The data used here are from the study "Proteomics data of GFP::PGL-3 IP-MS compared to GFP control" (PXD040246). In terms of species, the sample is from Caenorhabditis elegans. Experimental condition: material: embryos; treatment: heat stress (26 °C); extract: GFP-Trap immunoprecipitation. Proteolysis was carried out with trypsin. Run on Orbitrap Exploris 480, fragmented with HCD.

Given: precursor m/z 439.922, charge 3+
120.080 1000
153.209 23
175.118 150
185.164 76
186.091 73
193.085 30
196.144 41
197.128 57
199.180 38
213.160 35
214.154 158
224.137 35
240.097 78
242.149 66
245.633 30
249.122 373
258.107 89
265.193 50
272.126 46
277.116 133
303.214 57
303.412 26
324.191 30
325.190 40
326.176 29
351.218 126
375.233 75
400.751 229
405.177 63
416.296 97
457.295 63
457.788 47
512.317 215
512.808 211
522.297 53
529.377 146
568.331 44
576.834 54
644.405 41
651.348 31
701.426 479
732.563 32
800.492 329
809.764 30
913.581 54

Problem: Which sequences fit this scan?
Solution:
1) FEQIVGDLIKR, 99%

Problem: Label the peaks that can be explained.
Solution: 120.080 F immonium; 701.426 y6; 249.122 a2; 800.492 y7; 400.751 y7++; 512.317 y9-H2O++; 512.808 y9-NH3++; 214.154 internal QI-CO; 175.118 y1; 529.377 y4; 277.116 b2; 351.218 y6++; 416.296 y3; 258.107 internal EQ; 240.097 internal EQ-H2O; 185.164 internal IV-CO; 242.149 internal QI; 457.295 y8++; 405.177 b3; 303.214 y2; 576.834 y10-H2O++; 913.581 y8; 265.193 y4++; 644.405 y5; 213.160 internal IV

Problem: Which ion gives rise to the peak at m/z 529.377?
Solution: The peak at m/z 529.377 is y4: the last 4 residues (LIKR), charge 1+.

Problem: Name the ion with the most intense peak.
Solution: Ion F immonium is the peak at m/z 120.080: the immonium ion of phenylalanine.

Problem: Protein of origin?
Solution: Heat shock protein hsp-6 (hsp-6, P11141), residues 330 to 340.